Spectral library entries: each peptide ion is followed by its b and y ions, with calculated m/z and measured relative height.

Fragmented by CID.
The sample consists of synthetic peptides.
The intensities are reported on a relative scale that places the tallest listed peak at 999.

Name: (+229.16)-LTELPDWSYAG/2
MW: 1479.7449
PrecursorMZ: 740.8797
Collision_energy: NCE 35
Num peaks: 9
310.140 62 y3
397.172 187 y4
573.345 125 b3
686.429 999 b4
795.331 624 y7
898.508 187 b6
908.415 125 y8
1084.588 500 b7
1171.620 312 b8

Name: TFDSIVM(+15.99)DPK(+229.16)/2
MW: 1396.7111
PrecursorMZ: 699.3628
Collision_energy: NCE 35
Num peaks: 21
249.123 49 b2
364.150 99 b3
376.276 382 y1
417.733 62 y5^2+
451.182 37 b4
473.328 999 y2
474.275 210 y6^2+
517.791 99 y7^2+
564.266 222 b5
575.305 358 y8^2+
588.355 456 y3
648.839 173 y9^2+
663.335 444 b6
735.391 604 y4
810.370 173 b7
834.459 826 y5
925.397 579 b8
947.543 86 y6
1022.450 123 b9
1034.575 37 y7
1149.602 123 y8

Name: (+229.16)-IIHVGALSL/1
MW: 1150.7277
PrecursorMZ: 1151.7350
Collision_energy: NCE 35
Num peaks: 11
343.254 70 b1
456.338 170 b2
559.345 30 y6
593.397 430 b3
692.466 559 b4
696.404 170 y7
749.487 210 b5
809.488 140 y8
820.524 519 b6
933.608 869 b7
1020.640 999 b8

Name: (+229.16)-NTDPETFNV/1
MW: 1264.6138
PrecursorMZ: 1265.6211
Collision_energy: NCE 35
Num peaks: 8
445.261 40 b2
560.288 999 b3
657.341 10 b4
706.341 70 y6
786.383 160 b5
887.431 100 b6
1034.499 220 b7
1148.542 250 b8

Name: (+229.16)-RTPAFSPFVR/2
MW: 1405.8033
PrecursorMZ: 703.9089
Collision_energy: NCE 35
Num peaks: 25
274.187 40 y2
376.708 10 y6^2+
386.271 430 b1
401.742 50 b5^2+
421.256 20 y3
445.258 70 b6^2+
460.753 30 y8^2+
487.319 90 b2
493.785 100 b7^2+
511.277 10 y9^2+
518.309 190 y4
567.319 759 b8^2+
584.372 40 b3
605.341 150 y5
616.853 699 b9^2+
655.409 120 b4
752.409 60 y6
802.477 100 b5
823.446 40 y7
889.509 190 b6
920.499 989 y8
986.562 20 b7
1021.547 999 y9
1133.630 180 b8
1232.699 599 b9

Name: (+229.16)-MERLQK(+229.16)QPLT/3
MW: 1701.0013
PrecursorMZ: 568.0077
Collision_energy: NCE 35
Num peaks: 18
323.681 52 b3^2+
330.202 86 y3
361.211 52 b1
408.263 17 y5^2+
444.252 34 b5^2+
458.261 276 y4
490.253 207 b2
528.834 999 y7^2+
606.885 155 y8^2+
622.881 138 b6^2+
671.406 69 y9^2+
686.910 172 b7^2+
735.437 17 b8^2+
759.438 17 b4
791.979 121 b9^2+
815.519 52 y5
887.497 34 b5
1056.661 17 y7

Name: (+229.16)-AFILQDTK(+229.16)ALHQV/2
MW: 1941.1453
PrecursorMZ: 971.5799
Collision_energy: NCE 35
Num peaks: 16
301.207 333 b1
448.276 222 b2
561.360 222 b3
674.444 222 b4
723.940 333 b9^2+
780.482 666 b10^2+
802.502 111 b5
849.011 999 b11^2+
913.040 999 b12^2+
917.529 555 b6
924.583 111 y6
1025.630 444 y7
1140.657 111 y8
1381.800 111 y10
1446.872 111 b9
1559.956 222 b10

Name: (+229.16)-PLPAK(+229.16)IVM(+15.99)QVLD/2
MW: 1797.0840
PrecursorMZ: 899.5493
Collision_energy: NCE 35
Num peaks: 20
440.307 150 b2
474.256 10 y4
539.873 110 b6^2+
589.407 210 b7^2+
608.397 30 b4
621.291 30 y5
631.373 70 y9^2+
662.925 80 b8^2+
679.899 20 y10^2+
720.360 30 y6
726.954 440 b9^2+
736.441 30 y11^2+
776.488 999 b10^2+
833.444 899 y7
965.655 40 b5
1078.739 60 b6
1177.807 70 b7
1261.739 20 y9
1324.843 20 b8
1358.792 110 y10

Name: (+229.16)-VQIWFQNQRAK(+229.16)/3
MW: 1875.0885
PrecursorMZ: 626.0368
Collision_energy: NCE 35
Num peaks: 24
302.211 67 y3^2+
329.239 333 b1
366.240 100 y4^2+
376.276 366 y1
423.261 67 y5^2+
447.313 599 y2
457.297 466 b2
487.291 67 y6^2+
560.825 233 y7^2+
570.381 599 b3
603.414 33 y3
653.865 366 y8^2+
710.407 300 y9^2+
715.399 366 b9^2+
750.917 100 b10^2+
756.461 500 b4
774.436 999 y10^2+
845.515 33 y5
903.529 233 b5
973.574 67 y6
1031.588 133 b6
1120.642 67 y7
1145.630 67 b7
1306.722 67 y8

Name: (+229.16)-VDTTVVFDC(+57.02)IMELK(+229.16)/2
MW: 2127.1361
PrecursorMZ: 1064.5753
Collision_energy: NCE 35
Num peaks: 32
329.239 70 b1
376.276 290 y1
444.266 509 b2
489.360 280 y2
545.313 160 b3
618.402 240 y3
642.830 20 y8^2+
646.361 340 b4
692.364 20 y9^2+
741.898 10 y10^2+
745.429 609 b5
749.443 260 y4
792.422 30 y11^2+
842.946 20 y12^2+
844.498 709 b6
862.527 150 y5
900.460 80 y13^2+
991.566 230 b7
1022.558 999 y6
1106.593 659 b8
1137.585 270 y7
1266.624 100 b9
1284.653 669 y8
1379.708 100 b10
1383.721 500 y9
1482.790 180 y10
1510.748 120 b11
1583.837 90 y11
1639.791 130 b12
1684.885 260 y12
1752.875 100 b13
1799.912 100 y13

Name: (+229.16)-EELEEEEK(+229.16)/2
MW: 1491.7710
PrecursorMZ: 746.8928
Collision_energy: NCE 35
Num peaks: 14
359.213 370 b1
376.276 619 y1
488.255 999 b2
505.318 619 y2
601.339 480 b3
634.361 659 y3
730.382 809 b4
763.404 659 y4
859.425 679 b5
892.446 589 y5
988.467 669 b6
1005.530 759 y6
1117.510 719 b7
1134.573 470 y7